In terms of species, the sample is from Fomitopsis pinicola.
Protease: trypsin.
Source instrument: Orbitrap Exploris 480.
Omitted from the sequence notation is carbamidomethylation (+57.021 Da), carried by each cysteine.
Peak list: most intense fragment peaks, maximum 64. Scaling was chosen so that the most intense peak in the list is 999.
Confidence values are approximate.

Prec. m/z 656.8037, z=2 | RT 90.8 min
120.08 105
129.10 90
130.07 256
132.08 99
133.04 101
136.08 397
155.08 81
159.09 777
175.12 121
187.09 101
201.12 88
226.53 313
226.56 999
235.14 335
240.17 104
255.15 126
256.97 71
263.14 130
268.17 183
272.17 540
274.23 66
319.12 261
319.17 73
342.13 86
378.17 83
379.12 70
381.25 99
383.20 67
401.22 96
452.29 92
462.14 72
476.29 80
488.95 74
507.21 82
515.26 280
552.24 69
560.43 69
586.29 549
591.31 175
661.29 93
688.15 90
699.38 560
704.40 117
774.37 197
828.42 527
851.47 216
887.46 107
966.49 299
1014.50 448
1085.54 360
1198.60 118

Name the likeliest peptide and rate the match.
CWDFLDLTSR
Estimated probability: 0.99

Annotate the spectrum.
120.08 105 Imm-F
129.10 90 ?
130.07 256 ?
132.08 99 ?
133.04 101 a(1)
136.08 397 ?
155.08 81 ?
159.09 777 Imm-W
175.12 121 y(1)
187.09 101 ?
201.12 88 ?
226.53 313 ?
226.56 999 ?
235.14 335 ?
240.17 104 ?
255.15 126 ?
256.97 71 ?
263.14 130 ?
268.17 183 ?
272.17 540 ?
274.23 66 ?
319.12 261 a(2)
319.17 73 ?
342.13 86 ?
378.17 83 ?
379.12 70 ?
381.25 99 ?
383.20 67 ?
401.22 96 ?
452.29 92 ?
462.14 72 b(3)
476.29 80 y(4)
488.95 74 ?
507.21 82 ?
515.26 280 ?
552.24 69 ?
560.43 69 ?
586.29 549 ?
591.31 175 y(5)
661.29 93 ?
688.15 90 ?
699.38 560 ?
704.40 117 y(6)
774.37 197 ?
828.42 527 ?
851.47 216 y(7)
887.46 107 ?
966.49 299 y(8)
1014.50 448 ?
1085.54 360 ?
1198.60 118 ?

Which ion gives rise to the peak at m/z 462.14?
For m/z 462.14, the assignment is b(3): the first 3 residues (CWD), charge 1+.